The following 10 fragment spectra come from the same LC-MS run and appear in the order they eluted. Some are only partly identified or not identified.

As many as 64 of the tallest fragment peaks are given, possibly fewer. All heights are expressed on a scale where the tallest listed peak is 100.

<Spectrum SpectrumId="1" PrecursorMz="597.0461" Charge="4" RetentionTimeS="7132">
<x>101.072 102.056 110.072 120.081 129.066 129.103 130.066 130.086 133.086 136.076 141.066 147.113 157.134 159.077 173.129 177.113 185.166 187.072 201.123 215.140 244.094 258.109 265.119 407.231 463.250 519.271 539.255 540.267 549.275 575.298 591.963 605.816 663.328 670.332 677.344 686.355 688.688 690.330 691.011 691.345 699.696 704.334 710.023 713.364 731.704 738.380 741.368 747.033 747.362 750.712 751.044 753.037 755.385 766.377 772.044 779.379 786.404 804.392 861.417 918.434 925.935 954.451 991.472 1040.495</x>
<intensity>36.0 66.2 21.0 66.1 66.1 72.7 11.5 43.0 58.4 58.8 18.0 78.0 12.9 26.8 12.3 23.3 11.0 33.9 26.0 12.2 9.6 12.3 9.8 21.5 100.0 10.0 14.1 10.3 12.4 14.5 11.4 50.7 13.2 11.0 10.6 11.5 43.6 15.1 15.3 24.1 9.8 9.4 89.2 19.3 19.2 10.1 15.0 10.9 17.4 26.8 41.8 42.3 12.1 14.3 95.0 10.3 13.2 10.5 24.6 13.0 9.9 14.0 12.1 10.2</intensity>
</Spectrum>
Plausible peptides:
* AGEGSM(+15.99)LRLEDLGDQRYAPYK (99%)
Mods: oxidation on M6
Elemental formula: C102H161N29O35S
Bonds covered: 12 of 20
Order taken from the database: S5-L7, R8-E10, G13-D14, Q15-Y17, P19-Y20
Peak annotations: y1 147.113, y3 407.231, y7^2+ 463.250, y9^2+ 549.275, y10^2+ 605.816, y11^2+ 663.328, y14^3+ 575.298, y17^3+ 691.011, y18^3+ 710.023, y19^3+ 753.037, y20^3+ 772.044, b2 129.066, b3 258.109, b17^2+ 954.451, y1-H2O 129.103, y1-NH3 130.086, y9-H2O^2+ 540.267, a2 101.072, int GE-CO 159.077, int GE 187.072, int DQ 244.094, int QRYA 519.271, immonium E 102.056, immonium Y 136.076, y17^3+ 13C 691.345

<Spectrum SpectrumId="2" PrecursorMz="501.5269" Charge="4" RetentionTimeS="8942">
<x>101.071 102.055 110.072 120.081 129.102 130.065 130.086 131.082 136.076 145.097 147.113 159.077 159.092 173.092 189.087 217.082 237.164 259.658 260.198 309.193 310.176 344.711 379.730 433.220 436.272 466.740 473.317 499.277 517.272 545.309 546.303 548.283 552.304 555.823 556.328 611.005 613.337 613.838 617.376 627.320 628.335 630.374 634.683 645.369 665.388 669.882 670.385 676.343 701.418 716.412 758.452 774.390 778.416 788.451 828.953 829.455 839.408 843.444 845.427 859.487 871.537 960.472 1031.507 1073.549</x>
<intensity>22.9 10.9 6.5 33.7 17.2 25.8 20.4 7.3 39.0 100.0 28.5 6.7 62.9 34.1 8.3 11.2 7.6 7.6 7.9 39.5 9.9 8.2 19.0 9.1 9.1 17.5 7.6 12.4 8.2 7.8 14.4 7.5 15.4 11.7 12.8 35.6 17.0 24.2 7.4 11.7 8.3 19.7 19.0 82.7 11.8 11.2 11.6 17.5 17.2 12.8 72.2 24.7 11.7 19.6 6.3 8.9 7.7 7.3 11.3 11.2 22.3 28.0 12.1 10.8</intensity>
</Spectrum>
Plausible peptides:
* TAANIRGDFWLLGDRGIK (90%)
Mods: none
Elemental formula: C90H143N27O25
Bonds covered: 8 of 17
Order taken from the database: A3-W10, G13-D14, R15-G16
Peak annotations: y1 147.113, y2 260.198, y4 473.317, y4^2+ 237.164, y6 645.369, y7 758.452, y7^2+ 379.730, y8 871.537, y8^2+ 436.272, y16^3+ 611.005, y17^3+ 634.683, b2 173.092, y1-H2O 129.102, y1-NH3 130.086, a2 145.097, immonium F 120.081, immonium W 159.092

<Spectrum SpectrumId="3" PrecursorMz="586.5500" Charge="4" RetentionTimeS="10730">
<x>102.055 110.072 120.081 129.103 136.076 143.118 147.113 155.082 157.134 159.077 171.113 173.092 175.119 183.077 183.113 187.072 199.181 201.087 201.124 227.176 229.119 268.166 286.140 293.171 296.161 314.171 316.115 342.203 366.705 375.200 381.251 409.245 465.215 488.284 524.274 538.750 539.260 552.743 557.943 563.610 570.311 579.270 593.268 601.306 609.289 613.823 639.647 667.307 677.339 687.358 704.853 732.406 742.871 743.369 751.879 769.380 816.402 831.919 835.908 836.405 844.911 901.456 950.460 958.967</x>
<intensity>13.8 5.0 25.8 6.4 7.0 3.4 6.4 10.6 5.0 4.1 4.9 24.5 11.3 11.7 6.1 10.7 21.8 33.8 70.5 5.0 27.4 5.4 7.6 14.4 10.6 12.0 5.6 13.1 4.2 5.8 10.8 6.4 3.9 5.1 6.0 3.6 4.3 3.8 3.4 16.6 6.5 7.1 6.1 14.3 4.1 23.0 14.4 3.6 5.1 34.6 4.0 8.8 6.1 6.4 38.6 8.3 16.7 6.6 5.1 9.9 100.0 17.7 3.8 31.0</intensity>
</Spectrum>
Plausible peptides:
* EALIDLGEEFSGRGHFPLAER (99%)
Mods: none
Elemental formula: C104H159N29O33
Bonds covered: 15 of 20
Order taken from the database: E1-A2, G12-H15, A19-E20
Peak annotations: y1 175.119, y3 375.200, y4 488.284, y5^2+ 293.171, y6 732.406, y6^2+ 366.705, y10^2+ 570.311, y11^2+ 613.823, y12^2+ 687.358, y13^2+ 751.879, y14^2+ 816.402, y15^2+ 844.911, y15^3+ 563.610, y16^2+ 901.456, y16^3+ 601.306, y17^2+ 958.967, y17^3+ 639.647, y18^3+ 677.339, b2 201.087, b3 314.171, y13-H2O^2+ 742.871, y13-NH3^2+ 743.369, y15-H2O^2+ 835.908, y15-NH3^2+ 836.405, y17-NH3^2+ 950.460, b2-H2O 183.077, b3-H2O 296.161, b4-H2O 409.245, b5-H2O 524.274, a1 102.055, a2 173.092, int LG-CO 143.118, int GE-CO 159.077, int LG 171.113, int GE 187.072, int LI-CO 199.181, int ID-CO 201.124, int LI 227.176, int ID 229.119, int DLG 286.140, int GEE 316.115, int LID 342.203, immonium H 110.072, immonium F 120.081

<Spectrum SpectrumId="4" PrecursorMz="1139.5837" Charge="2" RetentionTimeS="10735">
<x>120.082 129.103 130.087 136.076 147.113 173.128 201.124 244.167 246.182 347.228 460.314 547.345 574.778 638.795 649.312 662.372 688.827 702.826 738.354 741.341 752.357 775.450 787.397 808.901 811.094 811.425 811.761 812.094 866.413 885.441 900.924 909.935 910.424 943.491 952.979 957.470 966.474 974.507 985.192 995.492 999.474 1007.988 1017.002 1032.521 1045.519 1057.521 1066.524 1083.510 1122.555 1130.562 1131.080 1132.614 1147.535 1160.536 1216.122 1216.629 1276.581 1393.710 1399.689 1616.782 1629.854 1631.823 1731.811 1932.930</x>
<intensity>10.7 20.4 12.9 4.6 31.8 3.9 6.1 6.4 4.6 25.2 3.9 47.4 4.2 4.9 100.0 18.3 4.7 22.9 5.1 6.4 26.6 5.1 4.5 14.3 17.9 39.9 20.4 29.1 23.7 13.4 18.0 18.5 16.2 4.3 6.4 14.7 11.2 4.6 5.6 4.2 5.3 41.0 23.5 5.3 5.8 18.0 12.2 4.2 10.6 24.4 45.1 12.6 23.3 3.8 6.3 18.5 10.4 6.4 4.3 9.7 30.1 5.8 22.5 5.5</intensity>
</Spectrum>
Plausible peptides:
* MRFVDHVFDEQVIDSLTVK (99%)
Mods: none
Elemental formula: C102H160N26O31S
Bonds covered: 13 of 18
Order taken from the database: M1-D5, H6-V7
Peak annotations: y1 147.113, y2 246.182, y3 347.228, y4 460.314, y5 547.345, y6 662.372, y7 775.450, y12 1393.710, y14 1629.854, b5 649.312, b7 885.441, b8 1032.521, b9 1147.535, b10 1276.581, b10^2+ 638.795, b11^2+ 702.826, b12^2+ 752.357, b13 1616.782, b13^2+ 808.901, b14 1731.811, b14^2+ 866.413, b15^2+ 909.935, b16^2+ 966.474, b17^2+ 1017.002, b18^2+ 1066.524, y1-H2O 129.103, y1-NH3 130.087, b15-H2O^2+ 900.924, b16-H2O^2+ 957.470, b17-H2O^2+ 1007.988, b18-H2O^2+ 1057.521, p-H2O^2+ 1130.562, p-NH3^2+ 1131.080, int SL-CO 173.128, int SL 201.124, immonium F 120.082

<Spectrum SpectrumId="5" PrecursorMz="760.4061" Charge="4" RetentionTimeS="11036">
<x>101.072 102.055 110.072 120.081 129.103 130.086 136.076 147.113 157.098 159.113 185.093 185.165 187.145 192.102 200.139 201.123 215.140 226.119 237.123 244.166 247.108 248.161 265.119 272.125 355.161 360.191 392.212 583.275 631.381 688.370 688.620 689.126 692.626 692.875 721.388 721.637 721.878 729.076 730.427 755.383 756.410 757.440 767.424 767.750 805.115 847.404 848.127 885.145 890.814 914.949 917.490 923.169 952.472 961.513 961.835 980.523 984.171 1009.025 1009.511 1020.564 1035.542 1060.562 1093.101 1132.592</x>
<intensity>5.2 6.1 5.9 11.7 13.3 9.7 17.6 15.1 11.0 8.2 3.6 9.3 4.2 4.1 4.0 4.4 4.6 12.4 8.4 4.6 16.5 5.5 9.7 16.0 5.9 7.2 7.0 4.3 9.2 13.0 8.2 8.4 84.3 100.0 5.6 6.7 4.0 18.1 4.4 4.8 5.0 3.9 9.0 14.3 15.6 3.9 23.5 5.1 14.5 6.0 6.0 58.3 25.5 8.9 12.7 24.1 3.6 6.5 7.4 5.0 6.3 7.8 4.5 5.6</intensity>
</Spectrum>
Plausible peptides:
* VGDPQELN(+0.98)GITRALC(+57.02)ATRQEPLLIGSTK (70%)
* VGDPQ(+0.98)ELNGITRALC(+57.02)ATRQEPLLIGSTK (10%)
* VGDPQELNGITRALC(+57.02)ATRQEPLLIGSTK via the M+1 peak (5%)
Peak annotations for the leading candidate: y1 147.113, y2 248.161, y4 392.212, y20^3+ 729.076, y21^3+ 767.424, y22^3+ 805.115, y23^3+ 848.127, y24^3+ 890.814, y25^3+ 923.169, y25^4+ 692.626, y26^3+ 961.513, y27^3+ 980.523, b2 157.098, b3 272.125, y1-NH3 130.086, a2 129.103, int PQE 355.161, int PQELN(+0.98) 583.275, immonium Q 101.072, immonium E 102.055, y25^4+ 13C 692.875

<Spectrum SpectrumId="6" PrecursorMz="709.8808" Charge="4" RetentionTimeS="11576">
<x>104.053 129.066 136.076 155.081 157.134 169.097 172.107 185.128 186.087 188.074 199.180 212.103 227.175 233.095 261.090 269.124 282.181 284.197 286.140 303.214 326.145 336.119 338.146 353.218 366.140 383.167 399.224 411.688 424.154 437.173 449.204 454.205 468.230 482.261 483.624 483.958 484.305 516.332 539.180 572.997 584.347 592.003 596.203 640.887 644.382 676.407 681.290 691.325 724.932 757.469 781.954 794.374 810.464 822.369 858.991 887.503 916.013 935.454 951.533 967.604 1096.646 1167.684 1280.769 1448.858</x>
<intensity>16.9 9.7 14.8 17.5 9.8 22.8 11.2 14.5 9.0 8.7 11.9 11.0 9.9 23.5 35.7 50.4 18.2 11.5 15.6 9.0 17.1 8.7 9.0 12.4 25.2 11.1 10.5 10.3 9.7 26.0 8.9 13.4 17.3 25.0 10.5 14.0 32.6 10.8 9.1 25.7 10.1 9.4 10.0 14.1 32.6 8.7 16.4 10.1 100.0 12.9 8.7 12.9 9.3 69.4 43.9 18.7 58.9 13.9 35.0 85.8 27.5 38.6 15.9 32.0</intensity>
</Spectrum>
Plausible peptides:
* MEYDGILIAGGPGNPALAEPLIQNVRK (99%)
Mods: none
Elemental formula: C126H206N34O38S
Bonds covered: 20 of 26
Order taken from the database: M1-E2, P20-L21, Q23-V25, R26-K27
Peak annotations: y2 303.214, y5 644.382, y6 757.469, y8 967.604, y8^2+ 484.305, y9 1096.646, y10 1167.684, y10^2+ 584.347, y11 1280.769, y11^2+ 640.887, y12^2+ 676.407, y13 1448.858, y13^2+ 724.932, y13^3+ 483.624, y14^2+ 781.954, y15^2+ 810.464, y16^2+ 858.991, y16^3+ 572.997, y17^2+ 887.503, y17^3+ 592.003, y18^2+ 916.013, y19^2+ 951.533, b2 261.090, b3 424.154, b4 539.180, b5 596.203, b7 822.369, b8 935.454, a2 233.095, a7 794.374, int AG 129.066, int GP 155.081, int IA-CO 157.134, int PA 169.097, int IA 185.128, int AGG 186.087, int IL-CO 199.180, int NP 212.103, int IL 227.175, int PGN 269.124, int PAL 282.181, int GIL 284.197, int DGI 286.140, int GPGN 326.145, int YDG 336.119, int PALA 353.218, int DGIL 399.224, int YDGI 449.204, int PALAE 482.261, immonium M 104.053, immonium Y 136.076, y13^3+ 13C 483.958

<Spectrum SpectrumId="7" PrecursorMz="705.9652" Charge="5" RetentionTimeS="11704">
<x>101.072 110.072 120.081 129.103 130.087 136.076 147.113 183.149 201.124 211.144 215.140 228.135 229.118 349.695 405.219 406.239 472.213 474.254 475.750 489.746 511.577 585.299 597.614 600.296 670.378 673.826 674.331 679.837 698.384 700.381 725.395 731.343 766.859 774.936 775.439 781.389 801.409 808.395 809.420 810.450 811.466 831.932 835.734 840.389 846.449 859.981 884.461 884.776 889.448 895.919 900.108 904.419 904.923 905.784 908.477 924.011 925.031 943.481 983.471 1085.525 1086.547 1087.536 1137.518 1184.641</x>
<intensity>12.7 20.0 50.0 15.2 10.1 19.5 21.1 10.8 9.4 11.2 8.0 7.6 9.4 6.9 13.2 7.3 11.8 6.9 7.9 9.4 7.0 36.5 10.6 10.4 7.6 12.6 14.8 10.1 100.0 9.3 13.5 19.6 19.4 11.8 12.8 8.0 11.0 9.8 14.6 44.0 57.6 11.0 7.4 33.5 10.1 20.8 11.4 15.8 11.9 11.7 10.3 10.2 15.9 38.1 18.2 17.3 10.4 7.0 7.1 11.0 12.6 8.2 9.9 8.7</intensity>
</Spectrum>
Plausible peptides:
* AREDLLLPIYHQVAVQFADFHDTPGRM(+15.99)LEK (99%)
Mods: oxidation on M27
Elemental formula: C159H245N43O46S
Bonds covered: 18 of 29
Order taken from the database: A1-D4, P8-I9, H11-Q12, H21-D22, P24-E29
Peak annotations: y1 147.113, y7 846.449, y8^2+ 474.254, y10^2+ 600.296, y11^2+ 673.826, y12^2+ 731.343, y13^2+ 766.859, y13^3+ 511.577, y14^2+ 840.389, y15^2+ 904.419, y20^3+ 781.389, y21^3+ 835.734, y23^3+ 905.784, y24^3+ 943.481, b4 472.213, b5 585.299, b6 698.384, b6^2+ 349.695, b7 811.466, b7^2+ 406.239, b12^2+ 725.395, b13^2+ 774.936, b14^2+ 810.450, b15^2+ 859.981, b16^2+ 924.011, y1-H2O 129.103, y1-NH3 130.087, y14-CH4SO^2+ 808.395, y15-NH3^2+ 895.919, int LP-CO 183.149, int DL-CO 201.124, int LP 211.144, int QV 228.135, int DL 229.118, immonium Q 101.072, immonium H 110.072, immonium F 120.081, immonium Y 136.076, y11^2+ 13C 674.331, b13^2+ 13C 775.439, y15^2+ 13C 904.923

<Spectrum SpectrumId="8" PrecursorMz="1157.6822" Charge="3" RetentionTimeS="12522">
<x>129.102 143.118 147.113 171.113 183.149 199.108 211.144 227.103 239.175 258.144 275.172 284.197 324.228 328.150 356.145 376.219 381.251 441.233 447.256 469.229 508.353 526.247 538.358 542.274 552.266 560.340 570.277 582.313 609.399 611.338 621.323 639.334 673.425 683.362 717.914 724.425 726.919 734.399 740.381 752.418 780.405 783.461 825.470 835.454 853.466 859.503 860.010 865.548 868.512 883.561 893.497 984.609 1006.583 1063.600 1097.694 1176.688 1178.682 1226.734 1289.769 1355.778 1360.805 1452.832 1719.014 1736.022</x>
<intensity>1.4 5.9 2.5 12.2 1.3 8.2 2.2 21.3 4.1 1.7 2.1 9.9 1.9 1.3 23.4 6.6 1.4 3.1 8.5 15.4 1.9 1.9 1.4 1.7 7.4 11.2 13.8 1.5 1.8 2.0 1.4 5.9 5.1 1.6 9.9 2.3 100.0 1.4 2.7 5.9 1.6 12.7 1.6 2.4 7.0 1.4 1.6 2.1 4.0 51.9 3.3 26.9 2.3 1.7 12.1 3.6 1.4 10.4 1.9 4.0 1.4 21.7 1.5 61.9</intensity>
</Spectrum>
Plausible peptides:
* (+43.01)-VAGIAKVLVAQHDVYKGLLPEELTPLILATQK (85%)
Mods: carbamylation on the N-terminus
Elemental formula: C160H268N40O45
Bonds covered: 14 of 31
Order taken from the database: V1-K16, G17-L18, P25-L26
Peak annotations: y1 147.113, y2 275.172, y3 376.219, y4 447.256, y5 560.340, y6 673.425, y8 883.561, y9 984.609, y10 1097.694, y11 1226.734, y12 1355.778, y13 1452.832, y13^2+ 726.919, y14^2+ 783.461, y16 1736.022, y1-H2O 129.102, y2-NH3 258.144, y8-H2O 865.548, y13-H2O^2+ 717.914, int GI-CO 143.118, int GI 171.113, int LP-CO 183.149, int TP 199.108, int LP 211.144, int PE 227.103, int LVA 284.197, int LLP 324.228, int PEE 356.145, int GLLP 381.251, int ELTP 441.233, int LPEE 469.229, int PLILA 508.353, int PEELT 570.277, int PLILAT 609.399

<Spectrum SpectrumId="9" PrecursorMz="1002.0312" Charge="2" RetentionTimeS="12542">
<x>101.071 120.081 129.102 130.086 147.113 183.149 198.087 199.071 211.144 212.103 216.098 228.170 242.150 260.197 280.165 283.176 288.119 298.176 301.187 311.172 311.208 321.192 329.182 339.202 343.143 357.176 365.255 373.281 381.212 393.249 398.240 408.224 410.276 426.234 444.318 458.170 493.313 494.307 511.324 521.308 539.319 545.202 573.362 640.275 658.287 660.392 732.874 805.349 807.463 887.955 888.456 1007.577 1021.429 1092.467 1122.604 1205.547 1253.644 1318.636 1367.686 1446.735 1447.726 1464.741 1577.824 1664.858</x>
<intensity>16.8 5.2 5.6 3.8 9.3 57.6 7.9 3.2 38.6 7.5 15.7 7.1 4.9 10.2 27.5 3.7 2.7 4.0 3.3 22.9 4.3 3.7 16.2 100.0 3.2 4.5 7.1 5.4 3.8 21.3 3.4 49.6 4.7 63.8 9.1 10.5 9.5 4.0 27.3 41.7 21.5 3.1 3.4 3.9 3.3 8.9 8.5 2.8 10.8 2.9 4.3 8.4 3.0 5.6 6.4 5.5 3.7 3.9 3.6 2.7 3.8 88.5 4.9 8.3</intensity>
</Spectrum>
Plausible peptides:
* PIQSLPNMDSIFSEALLK (99%)
Mods: none
Elemental formula: C90H147N21O28S
Bonds covered: 15 of 17
Order taken from the database: P1-I2, S10-I11
Peak annotations: y1 147.113, y2 260.197, y3 373.281, y4 444.318, y5 573.362, y6 660.392, y7 807.463, y9 1007.577, y10 1122.604, y11 1253.644, y12 1367.686, y13 1464.741, y13^2+ 732.874, y14 1577.824, y15 1664.858, b2 211.144, b3 339.202, b4 426.234, b5 539.319, y1-H2O 129.102, y1-NH3 130.086, y13-H2O 1446.735, y13-NH3 1447.726, y16-H2O^2+ 887.955, y16-NH3^2+ 888.456, b3-H2O 321.192, b4-H2O 408.224, b5-H2O 521.308, a2 183.149, a3 311.208, a4 398.240, a5 511.324, int QS-H2O 198.087, int PN 212.103, int QS 216.098, int IQ 242.150, int SLP-H2O 280.165, int SEA 288.119, int SLP 298.176, int IQS-H2O 311.172, int IQS 329.182, int PNM 343.143, int PNMD 458.170, int PNMDS 545.202, int PNMDSI 658.287, immonium Q 101.071, immonium F 120.081

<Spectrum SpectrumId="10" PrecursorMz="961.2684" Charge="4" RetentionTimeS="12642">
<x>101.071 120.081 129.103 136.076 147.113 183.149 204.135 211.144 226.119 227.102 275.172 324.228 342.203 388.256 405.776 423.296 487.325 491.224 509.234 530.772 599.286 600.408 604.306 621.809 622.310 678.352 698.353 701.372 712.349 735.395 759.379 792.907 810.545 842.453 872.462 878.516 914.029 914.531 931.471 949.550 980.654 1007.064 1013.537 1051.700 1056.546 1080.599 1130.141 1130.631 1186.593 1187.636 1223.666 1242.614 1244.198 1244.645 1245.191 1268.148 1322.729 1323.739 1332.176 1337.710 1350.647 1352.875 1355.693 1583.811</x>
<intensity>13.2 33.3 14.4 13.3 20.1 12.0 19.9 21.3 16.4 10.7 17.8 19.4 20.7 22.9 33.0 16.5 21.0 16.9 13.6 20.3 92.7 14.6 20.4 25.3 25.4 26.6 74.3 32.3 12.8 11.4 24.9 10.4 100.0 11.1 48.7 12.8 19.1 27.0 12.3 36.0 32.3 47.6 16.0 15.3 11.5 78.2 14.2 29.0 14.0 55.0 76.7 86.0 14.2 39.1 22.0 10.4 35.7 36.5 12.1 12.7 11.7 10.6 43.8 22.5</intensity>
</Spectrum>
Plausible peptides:
* (-17.03)-QAPQTIHLPSGEILDVFDAAERYQQAGLPLIVLAGK (99%)
Mods: cyclisation to pyroglutamate on the N-terminus
Elemental formula: C175H277N45O52
Bonds covered: 25 of 35
Order taken from the database: Q1-T5, I6-H7, P9-S10, G11-E12, E21-R22, G27-L28, P29-L30
Peak annotations: y1 147.113, y2 204.135, y3 275.172, y4 388.256, y5 487.325, y6 600.408, y8 810.545, y8^2+ 405.776, y10 980.654, y11 1051.700, y16^2+ 878.516, y17^2+ 914.029, y18^2+ 949.550, y19^2+ 1007.064, y20^2+ 1080.599, y21^2+ 1130.141, y22^2+ 1187.636, y23^2+ 1244.198, b5 509.234, b7 759.379, b8 872.462, b10 1056.546, b12 1242.614, b12^2+ 621.809, b13 1355.693, b13^2+ 678.352, b15 1583.811, b22^2+ 1186.593, b23^2+ 1268.148, b24^2+ 1332.176, y1-H2O 129.103, b5-H2O 491.224, b6-H2O 604.306, int LP-CO 183.149, int LP 211.144, int PQ 226.119, int LPL 324.228, int ILD 342.203, int PLIV 423.296, immonium Q 101.071, immonium F 120.081, immonium Y 136.076, b12^2+ 13C 622.310, y17^2+ 13C 914.531

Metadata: Sample source (organism): Homo sapiens. Sample details: method: Q Exactive, LC-MS/MS. The enzyme used for digestion was trypsin. Fragmentation technique: HCD.